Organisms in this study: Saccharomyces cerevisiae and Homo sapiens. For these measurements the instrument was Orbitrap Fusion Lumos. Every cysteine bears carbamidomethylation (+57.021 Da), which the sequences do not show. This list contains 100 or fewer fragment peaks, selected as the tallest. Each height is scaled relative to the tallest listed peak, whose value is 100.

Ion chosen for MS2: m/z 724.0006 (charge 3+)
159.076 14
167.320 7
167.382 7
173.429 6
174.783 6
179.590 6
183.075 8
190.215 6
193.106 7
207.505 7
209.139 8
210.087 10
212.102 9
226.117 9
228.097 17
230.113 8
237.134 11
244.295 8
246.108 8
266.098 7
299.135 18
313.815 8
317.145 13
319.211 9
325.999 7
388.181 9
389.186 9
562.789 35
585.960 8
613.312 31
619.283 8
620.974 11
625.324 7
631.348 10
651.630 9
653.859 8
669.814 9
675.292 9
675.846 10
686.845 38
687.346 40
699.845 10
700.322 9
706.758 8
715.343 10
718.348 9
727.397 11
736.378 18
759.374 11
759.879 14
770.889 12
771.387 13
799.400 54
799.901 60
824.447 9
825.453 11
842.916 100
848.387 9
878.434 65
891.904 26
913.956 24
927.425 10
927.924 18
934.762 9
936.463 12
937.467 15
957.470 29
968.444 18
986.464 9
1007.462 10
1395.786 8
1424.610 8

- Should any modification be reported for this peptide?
  Yep: phosphorylation on S8.

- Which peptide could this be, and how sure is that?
  - ASSAASGS(+79.97)VFTPFNRPSHNR (firm)

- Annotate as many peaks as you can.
  m/z 159.076: b2
m/z 212.102: int(SAA-H2O)
m/z 228.097: b3-H2O
m/z 230.113: int(SAA)
m/z 246.108: b3
m/z 299.135: b4-H2O
m/z 317.145: b4
m/z 388.181: b5
m/z 562.789: y9(2+)
m/z 613.312: y10(2+)
m/z 686.845: y11(2+)
m/z 687.346: y11(2+) M+1
m/z 700.322: b9-H3PO4
m/z 736.378: y12(2+)
m/z 770.889: y13-H3PO4(2+)
m/z 771.387: y13-H3PO4(2+) M+1
m/z 799.400: y14-H3PO4(2+)
m/z 799.901: y14-H3PO4(2+) M+1
m/z 842.916: y15-H3PO4(2+)
m/z 848.387: y14(2+)
m/z 878.434: y16-H3PO4(2+)
m/z 891.904: y15(2+)
m/z 913.956: y17-H3PO4(2+)
m/z 927.425: y16(2+)
m/z 927.924: y16(2+) M+1
m/z 957.470: y18-H3PO4(2+)